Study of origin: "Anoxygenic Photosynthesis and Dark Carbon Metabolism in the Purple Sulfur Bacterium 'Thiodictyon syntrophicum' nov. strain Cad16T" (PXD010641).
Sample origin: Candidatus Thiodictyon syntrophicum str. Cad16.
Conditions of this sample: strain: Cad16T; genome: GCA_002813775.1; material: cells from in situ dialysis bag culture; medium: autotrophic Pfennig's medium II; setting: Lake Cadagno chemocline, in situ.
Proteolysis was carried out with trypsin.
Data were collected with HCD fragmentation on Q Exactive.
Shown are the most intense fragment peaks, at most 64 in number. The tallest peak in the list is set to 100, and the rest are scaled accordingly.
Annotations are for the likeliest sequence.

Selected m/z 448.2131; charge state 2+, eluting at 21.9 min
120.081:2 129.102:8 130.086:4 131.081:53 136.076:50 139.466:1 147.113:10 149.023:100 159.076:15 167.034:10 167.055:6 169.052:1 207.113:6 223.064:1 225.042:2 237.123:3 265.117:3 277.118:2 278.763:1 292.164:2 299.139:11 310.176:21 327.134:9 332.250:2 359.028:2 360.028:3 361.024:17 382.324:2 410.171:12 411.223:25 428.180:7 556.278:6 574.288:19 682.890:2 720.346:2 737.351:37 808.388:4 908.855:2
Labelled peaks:
147.11: y1
310.18: y2
411.22: y3
574.29: y4
737.35: y5
808.39: y6
159.08: b2
129.10: y1-H2O
130.09: y1-NH3
292.16: y2-H2O
556.28: y4-H2O
131.08: a2
237.12: internal YT-CO
265.12: internal YT
299.14: internal YY-CO
327.13: internal YY
410.17: internal YYT-H2O
428.18: internal YYT
136.08: imm Y
Ranked matches:
#1 SAYYTYK | 99%
Formula: C43H58N8O13
Calculated monoisotopic mass: 894.4123 Da
Precursor mass error: -0.8 ppm
Backbone bonds with an ion: 6 of 6
From protein: Alpha-1,4 glucan phosphorylase (THSYN_07805, A0A2K8U5L3)